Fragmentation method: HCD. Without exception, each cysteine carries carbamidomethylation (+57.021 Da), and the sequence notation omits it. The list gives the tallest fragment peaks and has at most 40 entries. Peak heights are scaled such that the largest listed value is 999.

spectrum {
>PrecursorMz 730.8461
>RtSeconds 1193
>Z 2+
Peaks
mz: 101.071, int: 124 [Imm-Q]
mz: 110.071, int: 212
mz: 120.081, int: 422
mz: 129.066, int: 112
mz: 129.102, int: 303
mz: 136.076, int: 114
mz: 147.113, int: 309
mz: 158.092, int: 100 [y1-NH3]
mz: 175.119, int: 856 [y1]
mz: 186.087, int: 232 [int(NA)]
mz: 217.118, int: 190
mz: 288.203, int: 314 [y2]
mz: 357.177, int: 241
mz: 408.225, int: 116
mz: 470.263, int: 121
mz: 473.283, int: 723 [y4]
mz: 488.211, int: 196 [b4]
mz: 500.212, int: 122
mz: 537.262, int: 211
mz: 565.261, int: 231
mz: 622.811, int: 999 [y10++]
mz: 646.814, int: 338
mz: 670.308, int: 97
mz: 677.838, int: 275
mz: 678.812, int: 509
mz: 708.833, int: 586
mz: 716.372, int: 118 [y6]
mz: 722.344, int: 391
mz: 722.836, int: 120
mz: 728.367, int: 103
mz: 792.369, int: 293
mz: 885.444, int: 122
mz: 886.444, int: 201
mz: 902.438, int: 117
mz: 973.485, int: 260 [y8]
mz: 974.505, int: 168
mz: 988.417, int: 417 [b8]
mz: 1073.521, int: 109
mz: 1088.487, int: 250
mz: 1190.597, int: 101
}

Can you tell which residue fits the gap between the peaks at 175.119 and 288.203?
The match is leucine or isoleucine (L/I): gap 113.084, residue mass 113.084.

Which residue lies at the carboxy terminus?
R, that is, arginine.

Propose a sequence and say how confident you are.
TDRDAWQDNALR (confidence 99%)

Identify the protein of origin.
Microtubule-actin cross-linking factor 1, isoforms 1/2/3/4/5 (MACF1, Q9UPN3), residues 1079 to 1090.

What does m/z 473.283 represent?
m/z 473.283 = y4; the last 4 residues (NALR), charge 1+.

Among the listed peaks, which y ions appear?
y1, y2, y4, y6, y8 and y10.

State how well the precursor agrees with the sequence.
The calculated m/z comes out at 730.8475, for an error of -1.9 ppm.